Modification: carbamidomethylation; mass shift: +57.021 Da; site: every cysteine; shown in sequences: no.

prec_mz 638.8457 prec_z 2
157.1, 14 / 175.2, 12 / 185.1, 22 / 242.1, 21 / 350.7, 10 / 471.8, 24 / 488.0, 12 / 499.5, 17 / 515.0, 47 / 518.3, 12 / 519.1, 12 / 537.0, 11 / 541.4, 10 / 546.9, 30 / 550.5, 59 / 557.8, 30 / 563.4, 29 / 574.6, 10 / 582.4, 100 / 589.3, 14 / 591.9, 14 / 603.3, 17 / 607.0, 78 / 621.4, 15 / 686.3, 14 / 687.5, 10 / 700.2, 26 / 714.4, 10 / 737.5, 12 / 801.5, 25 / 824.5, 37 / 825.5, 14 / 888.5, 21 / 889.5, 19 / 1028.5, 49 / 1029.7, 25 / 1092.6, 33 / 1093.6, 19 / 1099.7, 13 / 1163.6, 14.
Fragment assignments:
ion	m/z
y1-H2O or a2	157.1
y1	175.2
b2	185.1
b3	242.1
y5++	350.7
y8++	518.3
y9++	546.9
y4	563.4
y10++	582.4
b7	714.4
y6	801.5
y7	888.5
y9	1092.6
y9 13C	1093.6
y10	1163.6
Peptide candidates:
1. IAGFSTHLM[Oxidation]KR (99%)
Mods: oxidation on M9
Calculated mass: 1275.6758 Da
Bond coverage: 8 of 10
Precursor neutral mass: 1275.677 Da

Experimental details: The sample was sourced from Arabidopsis thaliana. Recorded for this sample: treatment: CLE45 peptide; material: roots; dose: 20 nM; time: 3 h treatment; extract: anti-GFP immunoprecipitate, gel lane 15-250 kDa. Protease: trypsin. These spectra were measured on Orbitrap Fusion. MS2 resolution: low (0.5 m/z tolerance).